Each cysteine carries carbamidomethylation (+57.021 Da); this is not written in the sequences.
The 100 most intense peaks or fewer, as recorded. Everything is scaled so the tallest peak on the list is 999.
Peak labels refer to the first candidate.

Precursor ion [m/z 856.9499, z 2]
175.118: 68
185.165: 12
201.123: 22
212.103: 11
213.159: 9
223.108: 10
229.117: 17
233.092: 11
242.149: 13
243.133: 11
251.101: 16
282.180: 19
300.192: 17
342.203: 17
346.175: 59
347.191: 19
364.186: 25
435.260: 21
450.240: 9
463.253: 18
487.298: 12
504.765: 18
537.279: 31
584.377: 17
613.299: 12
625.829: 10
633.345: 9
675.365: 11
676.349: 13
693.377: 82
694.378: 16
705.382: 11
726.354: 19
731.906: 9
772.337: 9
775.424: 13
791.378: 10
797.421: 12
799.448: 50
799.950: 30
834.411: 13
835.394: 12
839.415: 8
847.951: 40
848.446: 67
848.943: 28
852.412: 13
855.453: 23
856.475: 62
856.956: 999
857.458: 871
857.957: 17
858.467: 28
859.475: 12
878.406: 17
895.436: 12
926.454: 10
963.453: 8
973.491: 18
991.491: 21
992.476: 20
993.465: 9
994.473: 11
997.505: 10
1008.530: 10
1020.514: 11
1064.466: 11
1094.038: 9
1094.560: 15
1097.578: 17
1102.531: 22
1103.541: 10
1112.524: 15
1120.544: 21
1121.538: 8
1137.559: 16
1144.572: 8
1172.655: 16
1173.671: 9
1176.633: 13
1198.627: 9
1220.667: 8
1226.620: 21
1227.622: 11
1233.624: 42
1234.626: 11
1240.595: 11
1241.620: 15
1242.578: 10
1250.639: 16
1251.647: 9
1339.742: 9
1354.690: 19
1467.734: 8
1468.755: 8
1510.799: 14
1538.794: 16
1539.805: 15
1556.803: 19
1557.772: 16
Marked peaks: 175.12: y(1), 693.38: y(6), 895.44: y(8), 1008.53: y(9), 504.77: y(9) 2+, 1137.56: y(10), 1250.64: y(11), 625.83: y(11) 2+, 675.37: y(12) 2+, 731.91: y(13) 2+, 775.42: y(14) 2+, 251.10: b(2), 364.19: b(3), 463.25: b(4), 705.38: b(6), 1020.51: b(9), 1538.79: b(14), 676.35: y(6)-NH3, 791.38: y(7)-NH3, 878.41: y(8)-NH3, 991.49: y(9)-NH3, 1120.54: y(10)-NH3, 1233.62: y(11)-NH3, 233.09: b(2)-H2O, 346.18: b(3)-H2O, 223.11: a(2), 435.26: a(4), 847.95: prec-H2O 2+, 848.45: prec-NH3 2+, 856.96: prec 2+, 185.17: internal LV-CO, 201.12: internal SL, 213.16: internal LV, 243.13: internal LE, 282.18: internal SLV-H2O, 300.19: internal SLV, 694.38: y(6) iso1, 848.94: prec-NH3 2+ iso1, 857.46: prec 2+ iso1, 857.96: prec 2+ iso2, 1121.54: y(10)-NH3 iso1, 1234.63: y(11)-NH3 iso1, 1251.65: y(11) iso1, 1539.81: b(14) iso1
Leading candidate: YSLVLELSDSGAFRR [very strong]
Mods: none; Elemental formula: C76H121N21O24; Mass error: -2.4 ppm; Intensity explained: 76%; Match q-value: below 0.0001; From protein: Adipocyte plasma membrane-associated protein (APMAP, Q9HDC9); Observed mass: 1711.885 Da
Another precursor seems to contribute: DIILREDLEELQAR, 2+, precursor 856.96. Ions: 229.12: b(2), 342.20: b(3), 487.30: y(4), 855.45: b(7), 858.47: y(7), 973.49: y(8), 1097.58: b(9), 1102.53: y(9), 1226.62: b(10)

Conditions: Sample species: Homo sapiens. The sample: material: retinal pigment epithelium, organelle-enriched fraction; clinical group: early AMD (Minnesota Grading System stage 2). Enzyme used for proteolysis: trypsin. MS/MS acquired on Orbitrap Fusion Lumos.